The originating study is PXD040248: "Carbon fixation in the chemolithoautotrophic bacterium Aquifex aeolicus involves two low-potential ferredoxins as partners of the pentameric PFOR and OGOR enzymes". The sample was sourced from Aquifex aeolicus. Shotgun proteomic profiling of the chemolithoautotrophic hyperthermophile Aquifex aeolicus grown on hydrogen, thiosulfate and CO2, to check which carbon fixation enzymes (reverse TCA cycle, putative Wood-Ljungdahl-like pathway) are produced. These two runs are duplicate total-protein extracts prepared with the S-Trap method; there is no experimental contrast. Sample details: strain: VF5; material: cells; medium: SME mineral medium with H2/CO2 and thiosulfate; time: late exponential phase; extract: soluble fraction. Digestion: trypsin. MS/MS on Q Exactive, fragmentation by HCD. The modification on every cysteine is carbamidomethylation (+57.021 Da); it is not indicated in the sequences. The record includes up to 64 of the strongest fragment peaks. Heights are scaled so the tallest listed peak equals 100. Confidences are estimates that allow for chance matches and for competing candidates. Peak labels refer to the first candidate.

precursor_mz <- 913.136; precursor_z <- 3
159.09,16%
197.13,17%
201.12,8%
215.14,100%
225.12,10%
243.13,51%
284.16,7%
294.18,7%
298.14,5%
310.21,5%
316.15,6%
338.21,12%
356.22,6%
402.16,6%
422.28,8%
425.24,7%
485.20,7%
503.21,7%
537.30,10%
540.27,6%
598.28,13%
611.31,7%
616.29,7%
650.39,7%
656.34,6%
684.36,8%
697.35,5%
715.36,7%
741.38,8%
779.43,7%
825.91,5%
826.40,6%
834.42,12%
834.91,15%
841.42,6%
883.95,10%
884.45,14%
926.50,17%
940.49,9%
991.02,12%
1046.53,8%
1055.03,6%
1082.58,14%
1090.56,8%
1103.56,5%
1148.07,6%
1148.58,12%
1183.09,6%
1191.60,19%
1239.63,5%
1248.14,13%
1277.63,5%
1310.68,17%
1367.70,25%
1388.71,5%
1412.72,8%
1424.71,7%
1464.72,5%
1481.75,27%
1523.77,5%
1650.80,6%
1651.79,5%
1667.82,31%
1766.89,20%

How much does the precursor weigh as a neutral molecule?
Applying (m/z − 1.00728) × 3 yields 2736.386 Da.

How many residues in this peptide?
24 residues long.

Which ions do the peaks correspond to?
159.09 -> imm. W, 201.12 -> internal IS, 215.14 -> a2, 225.12 -> b2-H2O, 243.13 -> b2, 294.18 -> y2, 298.14 -> internal ISD-H2O, 316.15 -> internal ISD, 338.21 -> b3-H2O, 356.22 -> b3, 402.16 -> internal SDAQ, 422.28 -> y3, 425.24 -> b4-H2O, 537.30 -> y4, 540.27 -> b5-H2O, 611.31 -> b6-H2O, 650.39 -> y5, 684.36 -> y12(2+), 741.38 -> y13(2+), 779.43 -> y6, 825.91 -> y14-NH3(2+), 826.40 -> y14-NH3(2+) isotope, 834.42 -> y14(2+), 834.91 -> y14(2+) isotope, 883.95 -> y15(2+), 884.45 -> y15(2+) isotope, 926.50 -> y7, 940.49 -> y16(2+), 991.02 -> y17(2+), 1046.53 -> y18-NH3(2+), 1055.03 -> y18(2+), 1082.58 -> y9, 1090.56 -> y19(2+), 1148.07 -> y20(2+), 1148.58 -> y20(2+) isotope, 1191.60 -> y21(2+), 1239.63 -> b11-NH3, 1248.14 -> y22(2+), 1310.68 -> y11, 1367.70 -> y12, 1464.72 -> y13-NH3, 1481.75 -> y13, 1650.80 -> y14-NH3, 1667.82 -> y14, 1766.89 -> y15

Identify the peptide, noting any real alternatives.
{"EIISDAQTIVWNGPMGVFEIDKFK": 0.99}

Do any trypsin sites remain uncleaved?
Total missed: 1 (after K22).

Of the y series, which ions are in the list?
y2, y3, y4, y5, y6, y7, y9, y11, y12, y13, y14, y15, y16, y17, y18, y19, y20, y21 and y22.